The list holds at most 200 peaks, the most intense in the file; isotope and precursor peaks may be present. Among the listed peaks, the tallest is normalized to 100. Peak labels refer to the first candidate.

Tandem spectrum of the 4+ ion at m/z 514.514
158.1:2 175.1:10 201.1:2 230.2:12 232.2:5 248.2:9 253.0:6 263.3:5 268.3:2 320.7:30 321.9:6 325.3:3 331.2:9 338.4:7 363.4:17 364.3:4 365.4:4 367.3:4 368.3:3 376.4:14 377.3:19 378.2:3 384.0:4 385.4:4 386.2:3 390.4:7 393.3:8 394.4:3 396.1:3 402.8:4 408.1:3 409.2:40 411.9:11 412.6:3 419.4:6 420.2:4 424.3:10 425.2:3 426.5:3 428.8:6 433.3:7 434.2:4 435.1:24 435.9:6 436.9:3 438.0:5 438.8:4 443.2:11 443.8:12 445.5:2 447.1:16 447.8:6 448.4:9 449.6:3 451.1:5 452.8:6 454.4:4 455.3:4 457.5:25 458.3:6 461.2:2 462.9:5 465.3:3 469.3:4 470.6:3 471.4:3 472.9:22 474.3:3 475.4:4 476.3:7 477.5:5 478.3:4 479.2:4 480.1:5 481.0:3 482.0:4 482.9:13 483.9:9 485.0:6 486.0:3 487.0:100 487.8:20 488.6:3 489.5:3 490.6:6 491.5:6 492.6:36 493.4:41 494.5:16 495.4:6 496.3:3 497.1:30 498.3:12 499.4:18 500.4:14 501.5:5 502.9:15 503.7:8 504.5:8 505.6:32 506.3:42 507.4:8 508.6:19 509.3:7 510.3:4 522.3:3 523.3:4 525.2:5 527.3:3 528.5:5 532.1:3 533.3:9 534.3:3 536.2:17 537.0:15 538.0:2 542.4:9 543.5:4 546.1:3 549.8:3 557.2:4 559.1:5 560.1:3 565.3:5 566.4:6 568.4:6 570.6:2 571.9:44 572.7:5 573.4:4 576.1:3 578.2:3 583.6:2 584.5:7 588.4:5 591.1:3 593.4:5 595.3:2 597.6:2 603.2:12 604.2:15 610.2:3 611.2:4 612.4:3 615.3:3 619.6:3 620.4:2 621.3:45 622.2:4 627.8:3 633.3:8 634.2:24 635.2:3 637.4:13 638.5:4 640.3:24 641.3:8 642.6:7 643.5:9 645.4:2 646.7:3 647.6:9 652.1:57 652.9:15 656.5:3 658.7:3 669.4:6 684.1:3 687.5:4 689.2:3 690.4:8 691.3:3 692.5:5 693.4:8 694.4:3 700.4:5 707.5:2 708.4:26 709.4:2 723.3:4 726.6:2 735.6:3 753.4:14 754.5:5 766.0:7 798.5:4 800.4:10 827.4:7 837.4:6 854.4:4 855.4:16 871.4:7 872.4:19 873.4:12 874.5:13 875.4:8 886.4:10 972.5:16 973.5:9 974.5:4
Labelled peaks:
- y1, 175.1
- y8, 972.5
- y8++, 487.0
- y10++, 571.9
- y11++, 652.1
- y11+++, 435.1
- y12++, 708.4
- b1, 367.3
- b2, 454.4
- b4, 640.3
- b4++, 320.7
- b5, 753.4
- b5++, 377.3
- b6++, 457.5
- b7++, 492.6
- b8++, 542.4
- b4 M+1, 641.3
- b5 M+1, 754.5
- y8 M+1, 973.5
Proposed peptide: [+229.1629]-HSADIC[+57.0215]AVPAESHIYR - 99%
Formula: C86[13C]4H140N25[15N]O27S | Calculated mass: 2054.0206 Da | Matched intensity: 26% | Bond coverage: 8 of 15 | From protein: Leukocyte antigen CD37 (CD37, P11049) | Position in protein: 212-227 | Organism: Homo sapiens | Measured neutral mass: 2054.027 Da | Stretches of unproven order: A3-D4, P9-Y15

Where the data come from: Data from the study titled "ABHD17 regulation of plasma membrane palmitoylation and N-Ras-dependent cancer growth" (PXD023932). organism=Homo sapiens. The sample: strain: OCI-AML3; material: cells. Enzyme used for proteolysis: trypsin. Frag. method: CID. MS2 resolution: low (0.5 m/z tolerance).